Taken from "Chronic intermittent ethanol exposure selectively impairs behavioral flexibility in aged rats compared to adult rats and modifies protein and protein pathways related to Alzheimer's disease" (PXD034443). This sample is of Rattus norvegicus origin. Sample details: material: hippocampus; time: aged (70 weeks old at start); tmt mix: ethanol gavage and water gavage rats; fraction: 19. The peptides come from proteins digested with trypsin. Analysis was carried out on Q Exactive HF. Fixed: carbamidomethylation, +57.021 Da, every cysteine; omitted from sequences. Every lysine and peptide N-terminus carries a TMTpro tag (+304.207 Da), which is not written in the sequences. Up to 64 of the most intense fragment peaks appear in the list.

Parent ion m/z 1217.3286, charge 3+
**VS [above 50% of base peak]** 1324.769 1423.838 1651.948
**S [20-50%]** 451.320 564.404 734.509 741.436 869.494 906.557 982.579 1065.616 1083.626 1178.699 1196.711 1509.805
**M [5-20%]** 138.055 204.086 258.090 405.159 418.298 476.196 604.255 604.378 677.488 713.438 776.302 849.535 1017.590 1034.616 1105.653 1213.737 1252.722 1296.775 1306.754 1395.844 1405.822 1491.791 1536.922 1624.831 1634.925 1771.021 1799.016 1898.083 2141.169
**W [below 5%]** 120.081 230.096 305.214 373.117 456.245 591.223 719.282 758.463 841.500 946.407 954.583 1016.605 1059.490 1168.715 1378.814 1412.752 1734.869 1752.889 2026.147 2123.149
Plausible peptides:
- LWHQLTLQVLDFVQDPCFAQGDGLIK - secure, 99%
PTMs: only the fixed ones
Molecular formula: C156[13C]14H263N37[15N]4O45S
Calculated mass: 3648.9624 Da
Intensity explained: 95%
Bonds covered: 25 of 25
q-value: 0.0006
Species: Rattus norvegicus
Neutral mass: 3648.964 Da
Stretches of unproven order: none
Peak identities: imm. F = 120.081, int(PC-CO) = 230.096, int(PC) = 258.090, intact tag = 305.214, int(DPC) = 373.117, int(PCF) = 405.159, b1 = 418.298, y1 = 451.320, int(QVLD) = 456.245, int(PCFA) = 476.196, y2 = 564.404, int(PCFAQ) = 604.255, b2 = 604.378, y3 = 677.488, a3 = 713.438, y4 = 734.509, b3 = 741.436, a4 = 841.500, y5 = 849.535, b4 = 869.494, y6 = 906.557, a5 = 954.583, b5 = 982.579, y7-H2O = 1016.605, y7-NH3 = 1017.590, y7 = 1034.616, b6-H2O = 1065.616, b6 = 1083.626, y8 = 1105.653, a7 = 1168.715, b7-H2O = 1178.699, b7 = 1196.711, y9 = 1252.722, a8 = 1296.775, b8-H2O = 1306.754, b8 = 1324.769, a9 = 1395.844, b9-H2O = 1405.822, y10 = 1412.752, b9 = 1423.838, y11-H2O = 1491.791, y11 = 1509.805, b10 = 1536.922, y12 = 1624.831, b11-NH3 = 1634.925, b11 = 1651.948, y13-H2O = 1734.869, y13 = 1752.889, a12 = 1771.021, b12 = 1799.016, b13 = 1898.083, b14 = 2026.147, b15-H2O = 2123.149, b15 = 2141.169